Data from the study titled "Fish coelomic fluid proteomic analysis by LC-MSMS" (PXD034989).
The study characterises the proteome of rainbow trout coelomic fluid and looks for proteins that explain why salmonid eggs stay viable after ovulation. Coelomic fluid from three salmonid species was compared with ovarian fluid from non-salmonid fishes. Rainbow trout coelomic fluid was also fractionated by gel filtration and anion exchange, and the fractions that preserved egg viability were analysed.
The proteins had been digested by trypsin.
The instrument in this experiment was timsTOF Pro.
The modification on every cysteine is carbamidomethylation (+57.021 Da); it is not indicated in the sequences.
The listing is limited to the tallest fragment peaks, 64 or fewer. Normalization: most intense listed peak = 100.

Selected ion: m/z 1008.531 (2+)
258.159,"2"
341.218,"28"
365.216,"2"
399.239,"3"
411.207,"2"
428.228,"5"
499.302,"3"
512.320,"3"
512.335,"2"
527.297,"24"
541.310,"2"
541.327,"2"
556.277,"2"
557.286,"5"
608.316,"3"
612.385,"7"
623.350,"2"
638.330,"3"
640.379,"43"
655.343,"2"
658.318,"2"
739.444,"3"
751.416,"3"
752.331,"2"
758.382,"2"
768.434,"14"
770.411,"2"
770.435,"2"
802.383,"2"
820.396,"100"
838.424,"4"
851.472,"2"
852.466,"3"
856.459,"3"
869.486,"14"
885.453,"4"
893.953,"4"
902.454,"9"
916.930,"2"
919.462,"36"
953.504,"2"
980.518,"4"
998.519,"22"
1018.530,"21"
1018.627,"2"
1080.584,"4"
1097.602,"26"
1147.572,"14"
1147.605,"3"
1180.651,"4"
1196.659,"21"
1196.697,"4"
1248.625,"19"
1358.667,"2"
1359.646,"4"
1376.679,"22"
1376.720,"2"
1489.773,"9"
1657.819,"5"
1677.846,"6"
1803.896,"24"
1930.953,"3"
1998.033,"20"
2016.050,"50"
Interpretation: VIQWLQTEVVPDGWFAK 99%
PTMs: none
Formula: C97H142N22O25
Stretches of unproven order: V1-I2, P11-D12, G13-W14, F15-K17
Peak assignments:
258.159,"2" ?
341.218,"28" b3
365.216,"2" y3
399.239,"3" ?
411.207,"2" ?
428.228,"5" IQW internal
499.302,"3" a4
512.320,"3" ?
512.335,"2" ?
527.297,"24" b4
541.310,"2" IQWL internal
541.327,"2" ?
556.277,"2" ?
557.286,"5" ?
608.316,"3" y5
612.385,"7" a5
623.350,"2" b5-NH3
638.330,"3" ?
640.379,"43" b5
655.343,"2" ?
658.318,"2" ?
739.444,"3" ?
751.416,"3" b6-NH3
752.331,"2" ?
758.382,"2" ?
768.434,"14" b6
770.411,"2" ?
770.435,"2" ?
802.383,"2" y7-H2O
820.396,"100" y7
838.424,"4" y14(2+)
851.472,"2" b7-H2O
852.466,"3" b7-NH3
856.459,"3" ?
869.486,"14" b7
885.453,"4" ?
893.953,"4" ?
902.454,"9" y15(2+)
916.930,"2" ?
919.462,"36" y8
953.504,"2" ?
980.518,"4" b8-H2O
998.519,"22" b8
1018.530,"21" y9
1018.627,"2" ?
1080.584,"4" ?
1097.602,"26" b9
1147.572,"14" y10
1147.605,"3" ?
1180.651,"4" ?
1196.659,"21" b10
1196.697,"4" ?
1248.625,"19" y11
1358.667,"2" y12-H2O
1359.646,"4" y12-NH3
1376.679,"22" y12
1376.720,"2" ?
1489.773,"9" y13
1657.819,"5" y14-H2O
1677.846,"6" ?
1803.896,"24" y15
1930.953,"3" ?
1998.033,"20" ?
2016.050,"50" prec